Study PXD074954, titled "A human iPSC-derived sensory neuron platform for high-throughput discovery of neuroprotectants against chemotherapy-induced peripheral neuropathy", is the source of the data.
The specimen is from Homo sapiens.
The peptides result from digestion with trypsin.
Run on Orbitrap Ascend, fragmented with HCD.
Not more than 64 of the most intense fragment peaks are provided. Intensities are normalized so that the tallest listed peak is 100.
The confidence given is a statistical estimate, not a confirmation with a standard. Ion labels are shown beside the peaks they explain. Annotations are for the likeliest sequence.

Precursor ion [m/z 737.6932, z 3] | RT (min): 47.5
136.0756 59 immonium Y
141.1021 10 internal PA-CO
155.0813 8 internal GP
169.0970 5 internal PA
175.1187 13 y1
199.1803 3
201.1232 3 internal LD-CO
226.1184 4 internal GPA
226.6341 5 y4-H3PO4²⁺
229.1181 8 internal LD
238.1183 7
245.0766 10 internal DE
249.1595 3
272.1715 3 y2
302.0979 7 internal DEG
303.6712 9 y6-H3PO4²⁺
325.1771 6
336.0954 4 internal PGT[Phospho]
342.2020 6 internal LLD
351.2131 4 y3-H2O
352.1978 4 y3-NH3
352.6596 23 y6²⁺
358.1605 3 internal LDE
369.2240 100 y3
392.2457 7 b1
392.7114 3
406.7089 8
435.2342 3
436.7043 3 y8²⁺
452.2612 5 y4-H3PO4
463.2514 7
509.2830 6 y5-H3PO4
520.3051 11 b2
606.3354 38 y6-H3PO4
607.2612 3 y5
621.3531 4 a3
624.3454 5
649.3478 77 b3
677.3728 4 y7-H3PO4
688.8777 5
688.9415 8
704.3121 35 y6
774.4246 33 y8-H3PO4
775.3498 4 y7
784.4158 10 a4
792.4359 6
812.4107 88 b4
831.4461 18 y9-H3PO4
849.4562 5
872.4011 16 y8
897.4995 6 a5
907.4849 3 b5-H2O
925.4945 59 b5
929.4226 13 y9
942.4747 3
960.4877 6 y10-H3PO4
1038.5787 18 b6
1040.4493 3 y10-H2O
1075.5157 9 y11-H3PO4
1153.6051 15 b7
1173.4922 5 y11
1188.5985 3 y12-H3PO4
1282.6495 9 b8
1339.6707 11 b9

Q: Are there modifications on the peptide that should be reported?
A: Yes, the peptide has a TMTpro tag on the N-terminus and phosphorylation on T14.

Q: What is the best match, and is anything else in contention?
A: [TMTpro]-SQEYLLDEGPAPGT[Phospho]PPR (99%)